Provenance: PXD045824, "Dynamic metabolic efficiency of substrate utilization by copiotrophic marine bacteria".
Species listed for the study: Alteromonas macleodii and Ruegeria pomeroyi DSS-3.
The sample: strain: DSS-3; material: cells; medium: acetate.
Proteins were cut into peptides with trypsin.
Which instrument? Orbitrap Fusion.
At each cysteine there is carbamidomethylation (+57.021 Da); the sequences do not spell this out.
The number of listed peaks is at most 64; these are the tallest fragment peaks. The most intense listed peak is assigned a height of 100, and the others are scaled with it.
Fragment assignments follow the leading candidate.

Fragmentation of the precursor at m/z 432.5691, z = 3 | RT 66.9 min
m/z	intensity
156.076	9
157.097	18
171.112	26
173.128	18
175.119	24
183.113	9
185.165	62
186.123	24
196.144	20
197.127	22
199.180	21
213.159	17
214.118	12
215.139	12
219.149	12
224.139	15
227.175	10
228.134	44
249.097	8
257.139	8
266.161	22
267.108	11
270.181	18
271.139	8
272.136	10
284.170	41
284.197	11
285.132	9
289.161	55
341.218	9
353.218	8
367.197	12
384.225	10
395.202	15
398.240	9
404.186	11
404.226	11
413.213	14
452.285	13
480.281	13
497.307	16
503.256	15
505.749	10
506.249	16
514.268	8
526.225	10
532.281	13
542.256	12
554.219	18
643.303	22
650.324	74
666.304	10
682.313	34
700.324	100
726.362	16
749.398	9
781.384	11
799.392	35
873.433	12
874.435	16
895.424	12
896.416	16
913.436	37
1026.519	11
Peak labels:
| m/z | ion |
|---|---|
| 284.170 | y2 |
| 413.213 | y3 |
| 542.256 | y4 |
| 643.303 | y5 |
| 700.324 | y6 |
| 799.392 | y7 |
| 913.436 | y8 |
| 1026.519 | y9 |
| 157.097 | b2 |
| 270.181 | b3 |
| 497.307 | b5 |
| 266.161 | y2-H2O |
| 395.202 | y3-H2O |
| 682.313 | y6-H2O |
| 781.384 | y7-H2O |
| 895.424 | y8-H2O |
| 896.416 | y8-NH3 |
| 480.281 | b5-NH3 |
| 271.139 | internal NVG |
| 284.197 | internal GLL |
| 341.218 | internal LLN |
| 384.225 | internal LNVG |
| 398.240 | internal GLLN |
Proposed peptides: {"VGLLNVGTEEHK": 0.99}
Mods: none
Elemental formula: C56H94N16O19
Precursor mass error: -2.0 ppm
Matched intensity: 40%
Bond coverage: 9 of 11
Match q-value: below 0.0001
From protein: Phosphate acyltransferase (plsX, Q5LQJ6)
Residues: 191-202
Taxon: Ruegeria pomeroyi
Probable second peptide in the scan: QLLEAGVHFGHQTQR, charge 4, m/z 430.98; its peaks: y1 175.119, y3 404.226, y4 532.281, y6 726.362, y7 873.433